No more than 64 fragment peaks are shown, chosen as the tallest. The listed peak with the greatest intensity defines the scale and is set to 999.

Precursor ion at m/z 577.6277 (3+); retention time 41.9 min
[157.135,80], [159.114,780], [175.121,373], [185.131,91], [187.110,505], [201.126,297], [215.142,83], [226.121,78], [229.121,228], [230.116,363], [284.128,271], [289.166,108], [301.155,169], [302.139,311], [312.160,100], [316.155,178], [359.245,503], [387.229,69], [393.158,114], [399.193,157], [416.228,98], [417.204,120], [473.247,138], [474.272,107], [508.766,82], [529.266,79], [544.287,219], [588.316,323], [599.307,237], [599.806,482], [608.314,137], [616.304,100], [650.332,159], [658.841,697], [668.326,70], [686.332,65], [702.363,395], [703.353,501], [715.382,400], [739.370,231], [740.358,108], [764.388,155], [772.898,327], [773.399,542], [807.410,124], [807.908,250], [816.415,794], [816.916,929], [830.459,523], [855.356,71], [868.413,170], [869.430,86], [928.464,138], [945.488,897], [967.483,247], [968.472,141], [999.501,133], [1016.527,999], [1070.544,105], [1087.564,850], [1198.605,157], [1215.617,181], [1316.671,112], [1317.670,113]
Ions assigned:
175.121  y(1) +R
359.245  y(3) +AL
474.272  y(4) +D
588.316  y(5) +N
702.363  y(6) +N
830.459  y(7) +K
945.488  y(8) +N[Deamidated]
473.247  y(8)²⁺
1016.527  y(9) +A
508.766  y(9)²⁺
1087.564  y(10) +A
544.287  y(10)²⁺
1215.617  y(11) +Q
608.314  y(11)²⁺
1316.671  y(12) +T
658.841  y(12)²⁺
715.382  y(13)²⁺ +L
772.898  y(14)²⁺ +D
816.415  y(15)²⁺ +S
187.110  b(2) +VS
302.139  b(3) +D
928.464  y(8)-NH3
999.501  y(9)-NH3
1070.544  y(10)-NH3
1198.605  y(11)-NH3
599.307  y(11)-H2O²⁺
599.806  y(11)-NH3²⁺
650.332  y(12)-NH3²⁺
764.388  y(14)-NH3²⁺
807.410  y(15)-H2O²⁺
807.908  y(15)-NH3²⁺
284.128  b(3)-H2O
159.114  a(2)
157.135  internal-AL-CO
185.131  internal-AL
201.126  internal-DL-CO
215.142  internal-LT
229.121  internal-DL
230.116  internal-TQ
301.155  internal-TQA
316.155  internal-SDL
417.204  internal-SDLT
773.399  y(14)²⁺ iso1
816.916  y(15)²⁺ iso1
1317.670  y(12) iso1
Best candidate: VSDLTQAAN[Deamidated]KNNDALR
Estimated confidence: good, 90%
Competing matches: VSDLTQAANKN[Deamidated]NDALR (speculative, 5%)
The site of the modification is ambiguous.
PTMs: deamidation on N9
Mass error: +1.0 ppm
Matched intensity: 85%
Bonds covered: 14 of 15
Neutral mass: 1729.861 Da
Order taken from the database: A14-L15

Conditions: Organism: Sus scrofa. The study compares the proteomes of decellularized extracellular matrix (dECM) biomaterials from two porcine tissue sources. Native vocal fold tissue, vocal fold dECM, and a commercial small intestinal submucosa dECM were each analysed in six runs. The sample: material: small intestinal submucosa; treatment: decellularized (commercial). Proteins were subjected to digestion with trypsin. Run on Orbitrap Fusion.